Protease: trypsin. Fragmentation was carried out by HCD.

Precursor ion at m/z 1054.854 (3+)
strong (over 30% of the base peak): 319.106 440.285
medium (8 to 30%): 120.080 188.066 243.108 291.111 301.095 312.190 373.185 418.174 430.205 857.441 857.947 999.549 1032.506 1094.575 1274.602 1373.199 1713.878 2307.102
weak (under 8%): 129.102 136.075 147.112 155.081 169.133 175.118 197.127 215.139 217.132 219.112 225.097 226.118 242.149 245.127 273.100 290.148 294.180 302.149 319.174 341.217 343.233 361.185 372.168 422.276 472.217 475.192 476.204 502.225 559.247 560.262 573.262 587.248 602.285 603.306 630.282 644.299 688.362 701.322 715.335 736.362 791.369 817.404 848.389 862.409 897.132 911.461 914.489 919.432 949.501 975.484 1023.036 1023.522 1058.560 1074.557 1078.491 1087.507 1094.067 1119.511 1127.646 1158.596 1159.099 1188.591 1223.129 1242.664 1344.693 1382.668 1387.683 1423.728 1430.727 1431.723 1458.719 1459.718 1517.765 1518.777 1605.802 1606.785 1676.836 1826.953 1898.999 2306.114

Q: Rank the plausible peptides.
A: (carb)-GSMVGPFQEAAFALPVSGMDKPVFTDPPVK [secure, 99%]

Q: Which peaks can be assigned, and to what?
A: [(440.285, "y4"), (319.106, "b3"), (301.095, "b3-H2O"), (1713.878, "y16"), (418.174, "b4"), (857.947, "y16²⁺ M+1"), (188.066, "b2"), (120.080, "imm. F"), (373.185, "internal-PFQ"), (999.549, "y9"), (1094.575, "y21²⁺ M+1"), (291.111, "a3"), (1373.199, "y26²⁺"), (857.441, "y16²⁺"), (430.205, "internal-GPFQ"), (1159.099, "y22²⁺ M+1"), (1058.560, "y20²⁺"), (475.192, "b5"), (949.501, "y18²⁺"), (343.233, "y3"), (502.225, "internal-PFQE"), (1127.646, "y10"), (1094.067, "y21²⁺"), (217.132, "internal-PF-CO"), (290.148, "internal-AAF"), (1023.036, "y19²⁺"), (644.299, "internal-PFQEAA"), (573.262, "internal-PFQEA"), (129.102, "y1-H2O"), (1158.596, "y22²⁺"), (1344.693, "y25²⁺"), (361.185, "internal-AAFA"), (147.112, "y1"), (155.081, "internal-GP"), (1431.723, "y13 M+1"), (1518.777, "y14 M+1"), (1826.953, "y17"), (245.127, "internal-PF"), (587.248, "internal-PVSGMD"), (219.112, "internal-AF"), (197.127, "internal-PV"), (294.180, "internal-PPV"), (169.133, "internal-PV-CO"), (1430.727, "y13"), (1517.765, "y14"), (472.217, "internal-MDKP"), (422.276, "y4-H2O"), (302.149, "internal-GPF"), (1242.664, "y11")]

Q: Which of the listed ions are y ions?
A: y1, y3, y4, y9, y10, y11, y13, y14, y16, y17, y18, y19, y20, y21, y22, y25 and y26.

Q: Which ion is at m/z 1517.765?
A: m/z 1517.765 is labelled y14, which refers to the last 14 residues (SGMDKPVFTDPPVK), charge 1+.

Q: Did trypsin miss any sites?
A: None present.

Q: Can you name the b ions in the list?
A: b2, b3, b4 and b5.